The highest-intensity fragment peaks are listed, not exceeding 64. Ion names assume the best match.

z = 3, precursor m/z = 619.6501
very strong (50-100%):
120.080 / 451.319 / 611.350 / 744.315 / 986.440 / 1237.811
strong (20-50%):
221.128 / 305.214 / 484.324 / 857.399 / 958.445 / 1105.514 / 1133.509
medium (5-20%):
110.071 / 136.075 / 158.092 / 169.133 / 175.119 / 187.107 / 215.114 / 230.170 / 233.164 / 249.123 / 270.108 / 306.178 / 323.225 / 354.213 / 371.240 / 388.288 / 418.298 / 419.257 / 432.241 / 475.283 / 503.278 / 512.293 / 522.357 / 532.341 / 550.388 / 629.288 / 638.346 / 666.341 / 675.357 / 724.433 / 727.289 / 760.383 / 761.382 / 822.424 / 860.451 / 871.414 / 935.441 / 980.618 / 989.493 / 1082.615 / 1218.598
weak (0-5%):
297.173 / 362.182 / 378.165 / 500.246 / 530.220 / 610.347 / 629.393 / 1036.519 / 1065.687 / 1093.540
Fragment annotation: 451.319: y1 +K(+304.21) | 611.350: y2 +C(+57.02) | 306.178: y2++ | 724.433: y3 +I | 500.246: b4 | 629.288: b5 +E | 744.315: b6 +D | 857.399: b7 +I | 986.440: b8 +E | 1133.509: b9 +F | 727.289: b6-NH3 | 187.107: a2 | 958.445: a8 | 1105.514: a9 | 530.220: int(ERED) | 120.080: imm. F | 305.214: intact tag
Best hit: DVEREDIEFIC(+57.02)K(+304.21)
How sure: high, 99%
Not ruled out: -
Mods: carbamidomethylation on C11 and a TMTpro tag on K12
Monoisotopic mass: 1855.9311 Da
Matched intensity: 54%
Bonds covered: 8 of 11
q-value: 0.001
Neutral mass: 1855.928 Da

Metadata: Sample: Mus musculus. Proteolysis was carried out with trypsin. Spectra were acquired on Orbitrap Fusion Lumos.